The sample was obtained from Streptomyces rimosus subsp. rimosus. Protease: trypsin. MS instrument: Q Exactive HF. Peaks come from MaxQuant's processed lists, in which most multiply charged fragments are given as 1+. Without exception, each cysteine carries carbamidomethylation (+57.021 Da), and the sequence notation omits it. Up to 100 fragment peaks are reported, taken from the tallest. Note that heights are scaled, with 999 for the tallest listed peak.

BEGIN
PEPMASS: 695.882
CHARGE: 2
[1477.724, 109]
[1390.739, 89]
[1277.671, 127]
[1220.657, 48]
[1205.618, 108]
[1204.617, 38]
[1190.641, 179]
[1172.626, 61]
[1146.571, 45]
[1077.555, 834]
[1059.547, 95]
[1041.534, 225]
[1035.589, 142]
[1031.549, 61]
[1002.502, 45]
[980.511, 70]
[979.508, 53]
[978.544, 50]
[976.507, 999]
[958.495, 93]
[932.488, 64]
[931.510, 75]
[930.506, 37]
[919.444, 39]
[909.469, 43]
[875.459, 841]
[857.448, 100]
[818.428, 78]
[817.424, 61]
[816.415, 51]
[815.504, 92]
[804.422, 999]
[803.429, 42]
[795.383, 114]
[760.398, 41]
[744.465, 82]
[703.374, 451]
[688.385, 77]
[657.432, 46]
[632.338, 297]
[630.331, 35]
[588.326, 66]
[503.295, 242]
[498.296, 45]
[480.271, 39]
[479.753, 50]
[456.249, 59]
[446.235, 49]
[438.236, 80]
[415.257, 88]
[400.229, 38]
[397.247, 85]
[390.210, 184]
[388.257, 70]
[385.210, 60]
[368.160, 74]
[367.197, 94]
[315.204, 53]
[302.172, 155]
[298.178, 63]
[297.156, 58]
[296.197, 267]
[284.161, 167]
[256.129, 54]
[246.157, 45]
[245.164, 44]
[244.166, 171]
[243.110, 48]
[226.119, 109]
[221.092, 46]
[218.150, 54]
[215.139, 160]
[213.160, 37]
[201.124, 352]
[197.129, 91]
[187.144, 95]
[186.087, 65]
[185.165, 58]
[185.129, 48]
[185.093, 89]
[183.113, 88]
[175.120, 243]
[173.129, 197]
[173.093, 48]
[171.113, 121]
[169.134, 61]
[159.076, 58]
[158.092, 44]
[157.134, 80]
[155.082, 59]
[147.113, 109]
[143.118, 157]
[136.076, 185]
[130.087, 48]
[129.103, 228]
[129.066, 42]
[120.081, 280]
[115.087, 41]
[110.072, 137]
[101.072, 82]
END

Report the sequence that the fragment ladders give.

The 2+ precursor ion, m/z 695.882, has neutral mass 1389.749 Da.

y series (read from the C-terminus; start 19.018, water plus a proton):
y1 175.120: +156.102 = R
y3 390.210: +215.090 = possibly N + T, or Q + S
y4 503.295: +113.085 = L/I
y5 632.338: +129.043 = E
y6 703.374: +71.036 = A
y7 804.422: +101.048 = T
y8 875.459: +71.037 = A
y9 976.507: +101.048 = T
y10 1077.555: +101.048 = T
y11 1190.641: +113.086 = L/I
y12 1277.671: +87.030 = S
Final y -> MH+: 113.09 = L/I

Reading from the N-terminal end, the b series starts at a proton (1.007):
b2 201.124: +200.117 = possibly L/I + S, or T + V
b4 415.257: +214.133 = possibly L/I + T
b? 688.385: +273.128 = possibly C(+57.02) + L/I, or S + W

The steps fix LSLTTATAEL<gap 215.090>R, where a mass stands for residues that they leave open. Each L may be isoleucine.

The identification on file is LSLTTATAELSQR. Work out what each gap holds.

Gap 215.090 -> SQ (215.091)
Whole peptide: calculated 1389.746 Da, measured 1389.749.

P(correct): 99%
Fragment assignments:
m/z 175.120: y1+
m/z 390.210: y3+
m/z 503.295: y4+
m/z 632.338: y5+
m/z 703.374: y6+
m/z 804.422: y7+
m/z 875.459: y8+
m/z 438.236: y8++
m/z 976.507: y9+
m/z 1077.555: y10+
m/z 1190.641: y11+
m/z 1277.671: y12+
m/z 201.124: b2+
m/z 415.257: b4+
m/z 688.385: b7+
m/z 158.092: y1-NH3+
m/z 857.448: y8-H2O+
m/z 958.495: y9-H2O+
m/z 479.753: y9-H2O++
m/z 1059.547: y10-H2O+
m/z 1172.626: y11-H2O+
m/z 630.331: y12-H2O++
m/z 183.113: b2-H2O+
m/z 296.197: b3-H2O+
m/z 397.247: b4-H2O+
m/z 498.296: b5-H2O+
m/z 173.129: a2+
m/z 155.082: int(TA-H2O)
m/z 173.093: int(TA)
m/z 187.144: int(LT-CO)
m/z 197.129: int(LT-H2O)
m/z 215.139: int(LT)
m/z 284.161: int(SLT-H2O)
m/z 302.172: int(SLT)
m/z 101.072: Q immonium